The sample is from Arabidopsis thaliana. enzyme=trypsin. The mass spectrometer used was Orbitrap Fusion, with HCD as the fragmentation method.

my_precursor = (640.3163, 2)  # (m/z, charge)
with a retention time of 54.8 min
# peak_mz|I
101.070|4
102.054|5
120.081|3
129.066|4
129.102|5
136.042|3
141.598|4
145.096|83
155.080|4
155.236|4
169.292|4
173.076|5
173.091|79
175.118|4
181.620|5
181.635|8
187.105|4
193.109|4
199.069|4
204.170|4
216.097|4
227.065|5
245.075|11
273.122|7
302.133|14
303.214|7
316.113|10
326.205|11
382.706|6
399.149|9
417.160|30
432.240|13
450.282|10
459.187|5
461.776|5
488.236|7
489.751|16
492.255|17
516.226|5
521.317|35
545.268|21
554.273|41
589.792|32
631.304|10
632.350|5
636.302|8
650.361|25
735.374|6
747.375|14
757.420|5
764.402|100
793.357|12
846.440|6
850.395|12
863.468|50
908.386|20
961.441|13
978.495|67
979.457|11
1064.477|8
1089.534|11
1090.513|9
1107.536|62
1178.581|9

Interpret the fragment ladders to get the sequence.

The precursor is at m/z 640.3163, its charge is 2+, and its neutral mass is 1278.618 Da.

Series: y; read from: C-terminus; start: water plus a proton (19.018):
y2 303.214: +284.196 = a mass that would fit K + R
y3 450.282: +147.068 = F
y4 521.317: +71.035 = A
y5 650.361: +129.044 = E
y6 764.402: +114.041 = N
y7 863.468: +99.066 = V
y8 978.495: +115.027 = D
y9 1107.536: +129.041 = E
y10 1178.581: +71.045 = A
Taking the last y ion from MH+ leaves 101.04 = T

Starting from a proton (1.007), the b series reads from the N-terminus:
b2 173.091: +172.084 = a mass that would fit A + T
b3 302.133: +129.042 = E
b4 417.160: +115.027 = D
b5 516.226: +99.066 = V

From these steps alone: TAEDVNEAF(284.196 Da).

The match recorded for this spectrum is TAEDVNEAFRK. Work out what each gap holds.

The gap of 284.196 is RK, calculated 284.196.
Calculated mass 1278.620 Da; observed 1278.618 Da.

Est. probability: 0.99
Annotated peaks: y6 = 764.402; a2 = 145.096; b2 = 173.091; y8 = 978.495; y9 = 1107.536; y7 = 863.468; y9²⁺ = 554.273; y4 = 521.317; y10²⁺ = 589.792; b4 = 417.160; y5 = 650.361; y9-H2O²⁺ = 545.268; y8²⁺ = 489.751; b3 = 302.133; y6-NH3 = 747.375; y7²⁺ = 432.240; y9-H2O = 1089.534; internal ED = 245.075; y3 = 450.282; prec-H2O²⁺ = 631.304; internal AED = 316.113; y10 = 1178.581; b4-H2O = 399.149; y9-NH3 = 1090.513; y2 = 303.214; a5 = 488.236; y6²⁺ = 382.706; y7-NH3 = 846.440; b5 = 516.226; E immonium = 102.054; y5-H2O = 632.350; internal ED-H2O = 227.065; y1-H2O = 129.102; b2-H2O = 155.080; F immonium = 120.081